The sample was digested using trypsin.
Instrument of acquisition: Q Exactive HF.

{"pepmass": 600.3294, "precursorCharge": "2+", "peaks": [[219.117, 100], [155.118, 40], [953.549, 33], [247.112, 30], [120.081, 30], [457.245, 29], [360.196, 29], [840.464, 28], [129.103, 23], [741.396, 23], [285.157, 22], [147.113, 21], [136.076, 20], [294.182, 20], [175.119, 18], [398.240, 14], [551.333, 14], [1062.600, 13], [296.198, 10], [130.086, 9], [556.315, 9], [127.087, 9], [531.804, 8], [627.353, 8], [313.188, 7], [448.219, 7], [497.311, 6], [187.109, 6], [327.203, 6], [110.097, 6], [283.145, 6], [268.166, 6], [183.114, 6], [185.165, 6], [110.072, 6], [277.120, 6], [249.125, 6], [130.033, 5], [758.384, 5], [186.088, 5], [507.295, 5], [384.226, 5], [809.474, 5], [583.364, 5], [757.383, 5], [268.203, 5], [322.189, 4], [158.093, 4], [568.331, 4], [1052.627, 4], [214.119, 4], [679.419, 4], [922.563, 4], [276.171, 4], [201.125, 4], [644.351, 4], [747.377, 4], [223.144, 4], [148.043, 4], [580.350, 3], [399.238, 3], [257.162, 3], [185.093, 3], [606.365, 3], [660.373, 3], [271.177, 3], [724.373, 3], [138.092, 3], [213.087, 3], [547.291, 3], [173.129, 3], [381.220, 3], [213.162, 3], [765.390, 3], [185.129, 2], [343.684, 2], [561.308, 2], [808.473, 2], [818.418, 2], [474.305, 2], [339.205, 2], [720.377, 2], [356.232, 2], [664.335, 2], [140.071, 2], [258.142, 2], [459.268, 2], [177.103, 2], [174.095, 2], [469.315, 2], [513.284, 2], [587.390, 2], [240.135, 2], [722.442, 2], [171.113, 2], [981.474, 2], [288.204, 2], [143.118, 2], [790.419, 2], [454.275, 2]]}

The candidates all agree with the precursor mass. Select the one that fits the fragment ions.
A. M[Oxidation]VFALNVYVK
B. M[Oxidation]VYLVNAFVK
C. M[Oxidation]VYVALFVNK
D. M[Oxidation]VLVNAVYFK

M[Oxidation]VLVNAVYFK, candidate D. Matched b and y ion counts: 4 for A, 5 for B, 5 for C and 13 for D.

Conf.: 0.99
Peak identities: {"a2+": 219.117, "y8+": 953.549, "b2+": 247.112, "imm(F)": 120.081, "y3+": 457.245, "b3+": 360.196, "y7+": 840.464, "y1-H2O+": 129.103, "y6+": 741.396, "int(VNA)": 285.157, "y1+": 147.113, "imm(Y)": 136.076, "y2+": 294.182, "int(LVNA)": 398.240, "b3-CH4SO+": 296.198, "y1-NH3+": 130.086, "y4+": 556.315, "y5+": 627.353, "int(NAVY)": 448.219, "int(LVN)": 327.203, "b2-CH4SO+": 183.114, "int(VL-CO)": 185.165, "int(NA)": 186.088, "int(VNAV)": 384.226, "int(NA-CO)": 158.093, "p-CH4SO++": 568.331, "y9+": 1052.627, "int(VN)": 214.119, "b7-CH4SO+": 679.419, "y2-H2O+": 276.171, "b6+": 644.351, "b6-CH4SO+": 580.350, "y6-NH3+": 724.373, "int(VL)": 213.162, "b4+": 459.268, "int(AV)": 171.113, "int(AV-CO)": 143.118}